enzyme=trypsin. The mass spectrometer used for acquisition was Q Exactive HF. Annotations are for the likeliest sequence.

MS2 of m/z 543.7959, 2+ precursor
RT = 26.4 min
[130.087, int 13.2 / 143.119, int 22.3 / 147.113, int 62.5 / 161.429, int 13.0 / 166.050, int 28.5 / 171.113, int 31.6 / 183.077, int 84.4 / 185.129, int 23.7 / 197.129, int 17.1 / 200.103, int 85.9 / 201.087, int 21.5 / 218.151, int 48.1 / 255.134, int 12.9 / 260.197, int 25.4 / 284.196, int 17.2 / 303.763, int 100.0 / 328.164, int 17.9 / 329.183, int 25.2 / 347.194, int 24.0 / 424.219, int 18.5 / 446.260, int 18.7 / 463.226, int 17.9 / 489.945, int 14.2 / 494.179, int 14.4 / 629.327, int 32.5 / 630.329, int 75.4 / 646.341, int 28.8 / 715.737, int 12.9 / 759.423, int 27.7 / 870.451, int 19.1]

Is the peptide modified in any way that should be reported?
None.

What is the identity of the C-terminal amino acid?
K, that is, lysine.

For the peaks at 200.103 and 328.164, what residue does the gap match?
The gap equals 128.061 and corresponds to glutamine (Q), which has a residue mass of 128.059.

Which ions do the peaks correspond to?
147.113 y1, 218.151 y2, 347.194 y3, 446.260 y4, 646.341 y6, 759.423 y7, 200.103 b2, 328.164 b3, 130.087 y1-NH3, 329.183 y3-H2O, 870.451 y8-NH3, 183.077 b2-NH3, 424.219 b4-NH3, 185.129 internal-LA, 201.087 internal-AE

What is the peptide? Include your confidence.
{"AQQLAEVEAK": 0.99}

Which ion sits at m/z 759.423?
mz=759.423; ion=y7; description=the last 7 residues (LAEVEAK), charge 1+

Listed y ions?
y1, y2, y3, y4, y6 and y7.

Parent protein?
Major vault protein (MVP, F6Q698), residues 806 to 815.

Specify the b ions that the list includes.
b2 and b3.